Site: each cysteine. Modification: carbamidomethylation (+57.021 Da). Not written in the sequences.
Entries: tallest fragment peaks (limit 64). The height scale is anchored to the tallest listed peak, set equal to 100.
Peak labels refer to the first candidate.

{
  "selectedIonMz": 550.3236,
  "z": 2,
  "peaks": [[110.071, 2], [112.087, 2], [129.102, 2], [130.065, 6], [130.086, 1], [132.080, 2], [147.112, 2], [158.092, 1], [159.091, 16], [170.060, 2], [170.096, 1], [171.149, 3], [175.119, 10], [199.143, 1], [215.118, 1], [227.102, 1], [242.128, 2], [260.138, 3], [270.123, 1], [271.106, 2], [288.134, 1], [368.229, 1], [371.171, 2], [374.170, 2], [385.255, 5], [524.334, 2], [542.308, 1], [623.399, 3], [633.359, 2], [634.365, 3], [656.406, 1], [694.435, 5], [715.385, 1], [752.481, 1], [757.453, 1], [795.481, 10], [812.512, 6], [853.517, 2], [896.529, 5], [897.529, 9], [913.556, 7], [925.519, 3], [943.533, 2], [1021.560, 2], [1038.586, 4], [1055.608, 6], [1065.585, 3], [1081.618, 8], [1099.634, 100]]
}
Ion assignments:
* 1099.634 = parent+
* 159.091 = W immonium
* 175.119 = y1+
* 795.481 = y7-NH3+
* 897.529 = a8+
* 913.556 = y8+
* 812.512 = y7+
* 385.255 = y3+
* 896.529 = y8-NH3+
* 694.435 = y6-NH3+
* 925.519 = b8+
* 260.138 = a2+
* 623.399 = y5-NH3+
* 524.334 = y4-NH3+
* 371.171 = b3-H2O+
* 112.087 = R-NH3 immonium
* 368.229 = y3-NH3+
* 715.385 = b6+
* 288.134 = b2+
* 158.092 = y1-NH3+
* 270.123 = b2-H2O+
Top candidate: WTTAVRPLR
Certainty: very strong
Mods: none
Formula: C50H82N16O12
Calculated monoisotopic mass: 1098.6298 Da
Precursor mass error: +2.6 ppm
Intensity explained: 74%
Protein: Granzyme H (GZMH, P20718)
Position in protein: 120-128
Taxon: Homo sapiens
Observed mass: 1098.633 Da
Order taken from the database: T3-R6, P7-L8

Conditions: Derived from Homo sapiens. Recorded for this sample: strain: peripheral blood mononuclear cells; material: whole cell lysate; extract: affinity pull-down on immobilised UNC0965 (biotinylated UNC0638). The digesting enzyme was trypsin. Acquisition instrument: Q Exactive. Fragment peaks have been charge-reduced to 1+ wherever their charge could be determined.